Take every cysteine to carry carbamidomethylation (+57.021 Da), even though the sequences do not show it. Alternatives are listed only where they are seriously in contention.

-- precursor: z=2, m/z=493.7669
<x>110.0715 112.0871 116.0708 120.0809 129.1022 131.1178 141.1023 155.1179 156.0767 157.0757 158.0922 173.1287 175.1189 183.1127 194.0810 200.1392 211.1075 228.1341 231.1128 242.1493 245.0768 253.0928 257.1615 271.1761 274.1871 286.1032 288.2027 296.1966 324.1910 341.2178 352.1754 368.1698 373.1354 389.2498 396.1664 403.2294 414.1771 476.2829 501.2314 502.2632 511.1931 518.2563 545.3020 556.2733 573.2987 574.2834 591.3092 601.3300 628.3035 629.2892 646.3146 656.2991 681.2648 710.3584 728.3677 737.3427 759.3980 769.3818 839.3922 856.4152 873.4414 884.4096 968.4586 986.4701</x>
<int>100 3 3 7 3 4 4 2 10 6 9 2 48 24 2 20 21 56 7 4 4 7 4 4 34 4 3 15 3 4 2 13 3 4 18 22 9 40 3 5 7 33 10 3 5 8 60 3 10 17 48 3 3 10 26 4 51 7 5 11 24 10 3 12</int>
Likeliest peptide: LNIQDEVR
Estimated confidence: confident
PTMs: none
Calculated monoisotopic mass: 985.5193 Da
Precursor error: -0.0 ppm
Intensity explained: 47%
Bond coverage: 7 of 7
Order taken from the database: none
Peak assignments: 112.0871 (R-NH3 immonium) | 158.0922 (y1-NH3) | 175.1189 (y1) | 200.1392 (a2) | 211.1075 (b2-NH3) | 228.1341 (b2) | 242.1493 (internal IQ) | 245.0768 (internal DE) | 257.1615 (y2-NH3) | 274.1871 (y2) | 324.1910 (b3-NH3) | 341.2178 (b3) | 373.1354 (internal QDE) | 403.2294 (y3) | 501.2314 (y4-NH3) | 518.2563 (y4) | 628.3035 (y5-H2O) | 629.2892 (y5-NH3) | 646.3146 (y5) | 759.3980 (y6) | 856.4152 (y7-NH3) | 873.4414 (y7)

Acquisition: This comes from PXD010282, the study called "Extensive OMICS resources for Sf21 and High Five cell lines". The study covers Spodoptera frugiperda and Trichoplusia ni. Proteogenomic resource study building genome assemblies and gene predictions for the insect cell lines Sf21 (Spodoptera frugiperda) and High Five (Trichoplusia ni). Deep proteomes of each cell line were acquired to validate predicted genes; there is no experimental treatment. Peptides were generated by digestion with trypsin. Fragments with a clear isotope pattern were recalculated as singly charged ions.